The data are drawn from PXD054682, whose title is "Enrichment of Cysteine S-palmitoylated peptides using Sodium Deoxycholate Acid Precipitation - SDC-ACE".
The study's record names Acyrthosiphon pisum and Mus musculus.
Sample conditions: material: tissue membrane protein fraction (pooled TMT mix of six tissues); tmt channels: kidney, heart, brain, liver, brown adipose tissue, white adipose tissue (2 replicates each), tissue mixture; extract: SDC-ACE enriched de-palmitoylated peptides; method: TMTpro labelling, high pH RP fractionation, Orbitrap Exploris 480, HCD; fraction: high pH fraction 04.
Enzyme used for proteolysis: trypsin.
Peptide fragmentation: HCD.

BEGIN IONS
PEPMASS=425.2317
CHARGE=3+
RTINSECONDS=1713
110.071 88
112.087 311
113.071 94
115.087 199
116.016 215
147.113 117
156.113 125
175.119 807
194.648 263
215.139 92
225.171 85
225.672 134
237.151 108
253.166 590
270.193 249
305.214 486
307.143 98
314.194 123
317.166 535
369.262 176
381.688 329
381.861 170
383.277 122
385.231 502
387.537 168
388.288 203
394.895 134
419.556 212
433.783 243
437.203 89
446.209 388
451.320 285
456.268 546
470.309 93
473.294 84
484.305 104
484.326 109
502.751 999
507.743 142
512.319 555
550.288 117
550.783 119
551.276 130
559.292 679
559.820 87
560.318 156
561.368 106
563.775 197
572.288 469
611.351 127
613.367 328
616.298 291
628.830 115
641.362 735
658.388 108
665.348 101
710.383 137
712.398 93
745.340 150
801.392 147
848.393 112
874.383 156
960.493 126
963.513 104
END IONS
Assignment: LRIEEC[+57.0215]AARR (high)
Mods: carbamidomethylation on C6
Calculated mass: 1272.6721 Da
Error: +0.9 ppm
Share of listed intensity explained: 60%
Bond coverage: 7 of 9
Measured neutral mass: 1272.673 Da
Order not fixed by the main ion series: A7-R9
Labelled peaks:
175.119  y1
473.294  y4
237.151  y4^2+
317.166  y5^2+
381.688  y6^2+
446.209  y7^2+
502.751  y8^2+
387.537  y9^3+
270.193  b2
383.277  b3
512.319  b4
641.362  b5
801.392  b6
550.288  b9^2+
314.194  y2-17
385.231  y3-17
456.268  y4-17
616.298  y5-17
745.340  y6-17
874.383  y7-17
437.203  y7-18^2+
572.288  y9-17^2+
253.166  b2-17
484.326  a4
613.367  a5
419.556  precursor-17^3+
112.087  immonium R-17